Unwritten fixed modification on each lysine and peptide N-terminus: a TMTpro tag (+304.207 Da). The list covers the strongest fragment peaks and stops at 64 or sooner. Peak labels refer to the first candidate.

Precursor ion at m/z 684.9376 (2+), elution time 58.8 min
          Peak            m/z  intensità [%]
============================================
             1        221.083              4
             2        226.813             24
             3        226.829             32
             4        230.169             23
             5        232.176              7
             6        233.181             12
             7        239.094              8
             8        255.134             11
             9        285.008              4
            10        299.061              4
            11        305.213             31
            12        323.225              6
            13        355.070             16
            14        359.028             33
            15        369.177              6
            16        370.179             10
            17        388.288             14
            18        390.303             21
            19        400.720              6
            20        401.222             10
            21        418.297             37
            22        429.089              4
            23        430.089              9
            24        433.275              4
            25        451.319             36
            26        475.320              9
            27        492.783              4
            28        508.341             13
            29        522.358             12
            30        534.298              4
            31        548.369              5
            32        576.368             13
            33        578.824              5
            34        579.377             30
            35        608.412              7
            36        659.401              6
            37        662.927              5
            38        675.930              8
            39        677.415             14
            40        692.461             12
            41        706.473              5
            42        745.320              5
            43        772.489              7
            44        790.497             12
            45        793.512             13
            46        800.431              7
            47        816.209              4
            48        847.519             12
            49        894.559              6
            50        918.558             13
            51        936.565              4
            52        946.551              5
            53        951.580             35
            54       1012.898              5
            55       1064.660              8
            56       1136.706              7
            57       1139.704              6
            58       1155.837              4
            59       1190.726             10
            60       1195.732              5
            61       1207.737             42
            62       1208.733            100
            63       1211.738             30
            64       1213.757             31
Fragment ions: [(451.319, "y1"), (522.358, "y2"), (579.377, "y3"), (692.461, "y4"), (793.512, "y5"), (894.559, "y6"), (951.580, "y7"), (418.297, "b1"), (475.320, "b2"), (576.368, "b3"), (677.415, "b4"), (790.497, "b5"), (847.519, "b6"), (918.558, "b7"), (659.401, "b4-H2O"), (772.489, "b5-H2O"), (390.303, "a1"), (548.369, "a3"), (675.930, "precursor-H2O²⁺"), (305.213, "intact tag")]
Best candidate: IGTTLGAK (almost certain, 99%)
Chemical formula: C49[13C]14H111N11[15N]4O17; Calculated mass: 1367.8633 Da; Share of listed intensity explained: 37%; Backbone bonds with an ion: 7 of 7; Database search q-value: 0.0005; Protein match: Lipoprotein (Bd3142, Q6MIL3); Protein positions: 153-160; Species: Bdellovibrio bacteriovorus; Observed mass: 1367.861 Da; Order not shown by the fragments: none

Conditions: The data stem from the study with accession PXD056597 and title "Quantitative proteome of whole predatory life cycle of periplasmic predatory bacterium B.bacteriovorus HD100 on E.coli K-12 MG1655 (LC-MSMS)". Species sampled: Bdellovibrio bacteriovorus HD100. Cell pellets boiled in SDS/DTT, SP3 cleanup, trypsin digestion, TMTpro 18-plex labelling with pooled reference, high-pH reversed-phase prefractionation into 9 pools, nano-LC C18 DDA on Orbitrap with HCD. Sample conditions: strain: HD100 and K-12 MG1655; material: cell pellet; genotype: wild type; medium: Ca/HEPES buffer. Proteins were proteolysed with trypsin. These spectra were measured on Orbitrap Fusion Lumos.